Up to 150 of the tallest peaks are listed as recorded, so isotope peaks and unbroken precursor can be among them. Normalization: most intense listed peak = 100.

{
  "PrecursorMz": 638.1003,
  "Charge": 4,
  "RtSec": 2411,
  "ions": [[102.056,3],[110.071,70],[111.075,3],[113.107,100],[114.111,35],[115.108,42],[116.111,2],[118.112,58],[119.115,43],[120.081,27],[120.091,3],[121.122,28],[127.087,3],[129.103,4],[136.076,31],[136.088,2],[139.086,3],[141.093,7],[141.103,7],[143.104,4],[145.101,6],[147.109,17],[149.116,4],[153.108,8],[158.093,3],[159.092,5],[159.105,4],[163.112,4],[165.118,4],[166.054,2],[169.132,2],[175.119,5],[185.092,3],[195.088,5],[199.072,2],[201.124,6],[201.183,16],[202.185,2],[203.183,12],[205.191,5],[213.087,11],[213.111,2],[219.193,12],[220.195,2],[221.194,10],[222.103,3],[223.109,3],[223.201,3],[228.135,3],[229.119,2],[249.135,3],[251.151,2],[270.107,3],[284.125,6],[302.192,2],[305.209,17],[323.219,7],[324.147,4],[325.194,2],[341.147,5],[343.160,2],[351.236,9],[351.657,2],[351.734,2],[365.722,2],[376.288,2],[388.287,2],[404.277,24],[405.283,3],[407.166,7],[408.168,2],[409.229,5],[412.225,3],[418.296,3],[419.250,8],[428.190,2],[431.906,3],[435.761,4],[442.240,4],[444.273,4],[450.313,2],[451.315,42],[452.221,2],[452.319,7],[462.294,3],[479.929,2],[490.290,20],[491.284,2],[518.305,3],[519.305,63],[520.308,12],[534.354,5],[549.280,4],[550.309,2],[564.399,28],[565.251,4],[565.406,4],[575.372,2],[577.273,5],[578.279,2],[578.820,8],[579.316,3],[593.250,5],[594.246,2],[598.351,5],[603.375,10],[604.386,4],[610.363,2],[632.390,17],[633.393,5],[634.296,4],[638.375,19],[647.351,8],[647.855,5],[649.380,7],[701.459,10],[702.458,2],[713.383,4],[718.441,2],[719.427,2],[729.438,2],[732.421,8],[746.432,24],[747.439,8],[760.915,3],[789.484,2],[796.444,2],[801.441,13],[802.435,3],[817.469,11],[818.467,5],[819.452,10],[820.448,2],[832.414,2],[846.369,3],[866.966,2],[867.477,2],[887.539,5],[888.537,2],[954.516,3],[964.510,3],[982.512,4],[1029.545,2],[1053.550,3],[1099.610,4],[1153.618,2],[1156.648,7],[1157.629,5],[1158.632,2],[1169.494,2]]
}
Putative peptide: [iTRAQ8plex]-VDINAPDAGVHGPDWHLK[iTRAQ8plex]
Posterior probability: 99%
Mods: an iTRAQ 8-plex tag on the N-terminus and an iTRAQ 8-plex tag on K18
Theoretical neutral mass: 2548.3648 Da
Intensity explained: 64%
Cleavages seen: 13 of 17
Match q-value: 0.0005
Measured neutral mass: 2548.372 Da
Residues whose order the peaks leave open: P6-D7, A8-V10, P13-D14
Matched peaks:
m/z 451.315: y(1)
m/z 564.399: y(2)
m/z 701.459: y(3)
m/z 351.236: y(3) 2+
m/z 887.539: y(4)
m/z 444.273: y(4) 2+
m/z 1099.610: y(6)
m/z 550.309: y(6) 2+
m/z 1156.648: y(7)
m/z 578.820: y(7) 2+
m/z 647.351: y(8) 2+
m/z 431.906: y(8) 3+
m/z 760.915: y(11) 2+
m/z 866.966: y(13) 2+
m/z 404.277: b(1)
m/z 519.305: b(2)
m/z 632.390: b(3)
m/z 746.432: b(4)
m/z 817.469: b(5)
m/z 1029.545: b(7)
m/z 435.761: y(4)-NH3 2+
m/z 376.288: a(1)
m/z 604.386: a(3)
m/z 718.441: a(4)
m/z 185.092: internal-PD-CO
m/z 195.088: internal-HG
m/z 201.124: internal-DI-CO
m/z 213.087: internal-PD
m/z 228.135: internal-IN
m/z 229.119: internal-DI
m/z 251.151: internal-HL
m/z 270.107: internal-GPD
m/z 284.125: internal-APD
m/z 324.147: internal-WH
m/z 341.147: internal-PDAG
m/z 343.160: internal-DIN
m/z 407.166: internal-HGPD
m/z 577.273: internal-PDAGVH
m/z 110.071: H immonium
m/z 159.092: W immonium
m/z 305.209: whole tag
m/z 113.107: reporter ion
m/z 114.111: reporter ion
m/z 115.108: reporter ion
m/z 116.111: reporter ion
m/z 118.112: reporter ion
m/z 119.115: reporter ion
m/z 121.122: reporter ion
m/z 111.075: H immonium M+1
m/z 351.734: y(3) 2+ M+1
m/z 405.283: b(1) M+1
m/z 408.168: internal-HGPD M+1
m/z 452.319: y(1) M+1
m/z 520.308: b(2) M+1
m/z 565.406: y(2) M+1
m/z 578.279: internal-PDAGVH M+1
m/z 633.393: b(3) M+1
m/z 647.855: y(8) 2+ M+1
m/z 702.458: y(3) M+1
m/z 747.439: b(4) M+1
m/z 818.467: b(5) M+1
m/z 888.537: y(4) M+1

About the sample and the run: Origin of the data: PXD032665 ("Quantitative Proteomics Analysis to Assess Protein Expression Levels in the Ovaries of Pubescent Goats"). Organism: Capra hircus. Recorded for this sample: strain: Anhui white goat; material: ovary; itraq mix: prepubertal and pubertal ovaries. Protease: trypsin. Spectra were acquired on Q Exactive HF.